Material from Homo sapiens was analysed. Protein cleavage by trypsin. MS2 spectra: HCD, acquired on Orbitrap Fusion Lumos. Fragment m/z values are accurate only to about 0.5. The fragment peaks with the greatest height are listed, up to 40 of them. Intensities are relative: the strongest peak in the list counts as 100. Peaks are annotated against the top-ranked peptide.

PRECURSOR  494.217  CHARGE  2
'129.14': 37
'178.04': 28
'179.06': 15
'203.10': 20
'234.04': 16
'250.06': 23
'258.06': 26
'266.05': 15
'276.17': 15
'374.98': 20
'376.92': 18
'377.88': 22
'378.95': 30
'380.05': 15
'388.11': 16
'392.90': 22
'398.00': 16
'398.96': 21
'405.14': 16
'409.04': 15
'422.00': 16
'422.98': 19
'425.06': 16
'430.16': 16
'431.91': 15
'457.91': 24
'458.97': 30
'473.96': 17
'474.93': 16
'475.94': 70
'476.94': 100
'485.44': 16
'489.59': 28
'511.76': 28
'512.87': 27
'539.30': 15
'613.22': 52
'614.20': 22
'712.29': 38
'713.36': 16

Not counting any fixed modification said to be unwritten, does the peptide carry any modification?
No, none to report.

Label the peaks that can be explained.
250.06 -> y_2, 613.22 -> y_5, 712.29 -> y_6, 276.17 -> b_3, 129.14 -> y_1-H2O, 258.06 -> b_3-H2O, 485.44 -> precursor-H2O 2+, 614.20 -> y_5 M+1, 713.36 -> y_6 M+1

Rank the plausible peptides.
GSMVSFECK (very strong, 99%)

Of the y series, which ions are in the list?
y2, y5 and y6.